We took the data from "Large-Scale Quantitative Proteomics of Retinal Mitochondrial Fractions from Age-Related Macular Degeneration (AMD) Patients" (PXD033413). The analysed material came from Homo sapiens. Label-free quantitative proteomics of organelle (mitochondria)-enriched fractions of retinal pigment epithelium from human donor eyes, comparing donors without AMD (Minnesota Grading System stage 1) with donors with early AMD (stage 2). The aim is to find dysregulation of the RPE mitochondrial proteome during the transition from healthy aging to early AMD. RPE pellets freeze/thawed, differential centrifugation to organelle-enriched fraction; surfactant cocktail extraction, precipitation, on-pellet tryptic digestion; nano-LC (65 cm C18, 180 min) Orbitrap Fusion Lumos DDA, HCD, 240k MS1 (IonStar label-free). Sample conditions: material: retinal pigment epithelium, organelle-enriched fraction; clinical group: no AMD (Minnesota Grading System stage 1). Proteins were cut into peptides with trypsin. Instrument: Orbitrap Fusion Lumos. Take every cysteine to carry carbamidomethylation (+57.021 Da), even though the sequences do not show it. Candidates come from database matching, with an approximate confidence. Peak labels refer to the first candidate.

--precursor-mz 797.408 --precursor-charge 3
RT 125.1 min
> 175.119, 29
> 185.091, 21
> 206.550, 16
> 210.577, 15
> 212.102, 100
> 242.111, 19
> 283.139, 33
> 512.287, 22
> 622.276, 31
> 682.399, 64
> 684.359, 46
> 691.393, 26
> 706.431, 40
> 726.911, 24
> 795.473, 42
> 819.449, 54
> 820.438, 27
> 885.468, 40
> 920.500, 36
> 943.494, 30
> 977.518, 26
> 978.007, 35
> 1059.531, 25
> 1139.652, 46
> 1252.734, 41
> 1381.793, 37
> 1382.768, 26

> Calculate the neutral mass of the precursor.
Evaluating 3 × (m/z − 1.00728) gives 2389.202 Da.

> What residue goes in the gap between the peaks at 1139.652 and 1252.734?
Measured gap 113.082 versus residue mass 113.084: a match to leucine or isoleucine (L/I).

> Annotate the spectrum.
175.119 (y1+ +R) | 512.287 (y4+ +HSL) | 682.399 (y6+ +GL) | 795.473 (y7+ +L) | 1139.652 (y10+ +TDK) | 1252.734 (y11+ +I) | 1381.793 (y12+ +E) | 691.393 (y12++) | 726.911 (y13++ +A) | 819.449 (y15++ +NA) | 920.500 (y17++ +AM) | 977.518 (y18++ +N) | 684.359 (y19+++ +P) | 622.276 (b6+) | 212.102 (int PN) | 283.139 (int PNA)

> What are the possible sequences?
(pyro)-QDLPNAMNAAEITDKLGLHSLR
Est. probability: 99%